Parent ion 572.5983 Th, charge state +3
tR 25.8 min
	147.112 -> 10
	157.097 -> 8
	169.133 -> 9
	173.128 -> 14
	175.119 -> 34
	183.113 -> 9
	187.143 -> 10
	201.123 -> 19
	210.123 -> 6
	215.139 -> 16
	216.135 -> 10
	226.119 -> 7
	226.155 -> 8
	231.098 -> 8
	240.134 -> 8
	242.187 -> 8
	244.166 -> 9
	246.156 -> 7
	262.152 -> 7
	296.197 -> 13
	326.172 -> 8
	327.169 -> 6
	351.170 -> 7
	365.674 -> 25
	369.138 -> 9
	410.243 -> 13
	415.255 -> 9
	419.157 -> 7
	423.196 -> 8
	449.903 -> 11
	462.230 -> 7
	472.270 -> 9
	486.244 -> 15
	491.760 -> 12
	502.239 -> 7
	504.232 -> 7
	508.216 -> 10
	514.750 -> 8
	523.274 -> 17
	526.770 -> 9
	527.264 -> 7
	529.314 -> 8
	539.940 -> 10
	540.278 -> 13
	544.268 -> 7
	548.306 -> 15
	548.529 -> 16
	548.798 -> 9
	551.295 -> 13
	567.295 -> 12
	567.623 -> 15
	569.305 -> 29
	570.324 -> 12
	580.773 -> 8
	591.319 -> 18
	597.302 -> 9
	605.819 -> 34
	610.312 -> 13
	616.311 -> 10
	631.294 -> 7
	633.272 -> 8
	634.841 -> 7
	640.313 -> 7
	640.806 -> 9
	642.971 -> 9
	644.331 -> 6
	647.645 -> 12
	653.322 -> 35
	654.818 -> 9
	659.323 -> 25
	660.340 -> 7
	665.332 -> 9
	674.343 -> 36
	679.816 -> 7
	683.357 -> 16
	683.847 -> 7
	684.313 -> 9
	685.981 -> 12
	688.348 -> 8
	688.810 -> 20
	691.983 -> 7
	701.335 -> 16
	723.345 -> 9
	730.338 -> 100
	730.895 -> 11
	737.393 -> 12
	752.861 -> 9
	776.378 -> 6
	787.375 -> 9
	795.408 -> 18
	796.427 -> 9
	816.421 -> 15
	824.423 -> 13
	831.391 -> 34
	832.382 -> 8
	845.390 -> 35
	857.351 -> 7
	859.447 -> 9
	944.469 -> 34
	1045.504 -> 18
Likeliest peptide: IKS(ph)FDSLGSQSSHSR - 75% / IKSFDS(ph)LGSQSSHSR - 25%
Positional isomers that this scan does not fully resolve.
Protein: Rho guanine nucleotide exchange factor 7 (Arhgef7, Q9ES28) | Protein's organism: Mus musculus
Ions assigned for the first candidate: y1 at 175.119, b2 at 242.187, y2 at 262.152, y6(2+) at 351.170, y8(2+) at 423.196, y4 at 486.244, b10-H3PO4(2+) at 523.274, parent-H3PO4(3+) at 539.940, parent-H3PO4(3+) iso1 at 540.278, y11(2+) at 580.773, b6-H3PO4 at 660.340, y6-NH3 at 684.313, y13-H3PO4(2+) at 688.810, y6 at 701.335, y14-H3PO4(2+) at 752.861, y8 at 845.390, y10 at 1045.504
Likely interfering peptide: VTLTPEEEAR (2+), giving b2 at 201.123, y2 at 246.156, b4 at 415.255, y6 at 730.338, y7 at 831.391, y8 at 944.469

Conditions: Taxonomy: Mus musculus. Recorded for this sample: strain: C57; material: sensorimotor cortex homogenate; treatment: alpha-synuclein preformed fibrils; time: 3 months post-injection; extract: phosphopeptide enrichment (PolyMAC). Peptides were generated by digestion with trypsin. Setup: Orbitrap Fusion Lumos, HCD.